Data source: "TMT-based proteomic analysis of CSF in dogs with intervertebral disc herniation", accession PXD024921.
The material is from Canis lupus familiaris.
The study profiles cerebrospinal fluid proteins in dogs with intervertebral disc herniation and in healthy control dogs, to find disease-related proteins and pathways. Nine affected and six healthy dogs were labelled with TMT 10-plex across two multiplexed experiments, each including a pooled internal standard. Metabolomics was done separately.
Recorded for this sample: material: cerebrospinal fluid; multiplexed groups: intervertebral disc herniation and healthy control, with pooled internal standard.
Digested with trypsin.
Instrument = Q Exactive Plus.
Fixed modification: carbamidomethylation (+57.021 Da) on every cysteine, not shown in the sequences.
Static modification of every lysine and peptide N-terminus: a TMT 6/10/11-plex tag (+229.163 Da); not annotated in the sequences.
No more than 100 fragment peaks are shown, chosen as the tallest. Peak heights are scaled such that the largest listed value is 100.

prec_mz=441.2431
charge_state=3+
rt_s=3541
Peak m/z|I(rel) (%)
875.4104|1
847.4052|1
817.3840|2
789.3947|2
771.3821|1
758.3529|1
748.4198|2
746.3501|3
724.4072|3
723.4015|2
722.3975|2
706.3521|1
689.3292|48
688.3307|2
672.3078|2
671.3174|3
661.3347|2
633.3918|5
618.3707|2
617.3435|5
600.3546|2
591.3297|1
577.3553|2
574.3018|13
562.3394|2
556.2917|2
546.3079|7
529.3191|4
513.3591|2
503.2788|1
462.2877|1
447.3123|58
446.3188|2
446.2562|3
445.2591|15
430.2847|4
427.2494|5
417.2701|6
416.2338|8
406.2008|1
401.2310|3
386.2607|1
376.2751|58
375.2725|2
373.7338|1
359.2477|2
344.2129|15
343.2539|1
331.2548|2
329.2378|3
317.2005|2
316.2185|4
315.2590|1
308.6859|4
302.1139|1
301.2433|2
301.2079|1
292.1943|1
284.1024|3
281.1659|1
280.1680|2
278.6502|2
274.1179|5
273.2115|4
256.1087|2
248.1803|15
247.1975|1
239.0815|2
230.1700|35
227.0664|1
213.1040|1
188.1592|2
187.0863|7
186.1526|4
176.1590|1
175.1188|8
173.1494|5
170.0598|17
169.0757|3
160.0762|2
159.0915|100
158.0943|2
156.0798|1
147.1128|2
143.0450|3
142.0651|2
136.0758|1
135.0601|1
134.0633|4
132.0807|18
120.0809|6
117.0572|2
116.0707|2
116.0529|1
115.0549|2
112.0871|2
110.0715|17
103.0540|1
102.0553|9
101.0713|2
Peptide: NTEDWAK (high, 99%)
Chemical formula: C53[13C]8H94N12[15N]2O18 | Precursor error: -0.4 ppm | Share of listed intensity explained: 64% | Backbone bonds with an ion: 6 of 6 | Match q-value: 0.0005
Explained peaks: 376.2751: y1, 447.3123: y2, 633.3918: y3, 317.2005: y3^2, 748.4198: y4, 344.2129: b1, 445.2591: b2, 574.3018: b3, 689.3292: b4, 875.4104: b5, 359.2477: y1-NH3, 430.2847: y2-NH3, 308.6859: y3-NH3^2, 427.2494: b2-H2O, 556.2917: b3-H2O, 671.3174: b4-H2O, 672.3078: b4-NH3, 316.2185: a1, 417.2701: a2, 546.3079: a3, 661.3347: a4, 274.1179: internal-DW-CO, 302.1139: internal-DW, 102.0553: Imm-E, 159.0915: Imm-W, 230.1700: cleaved tag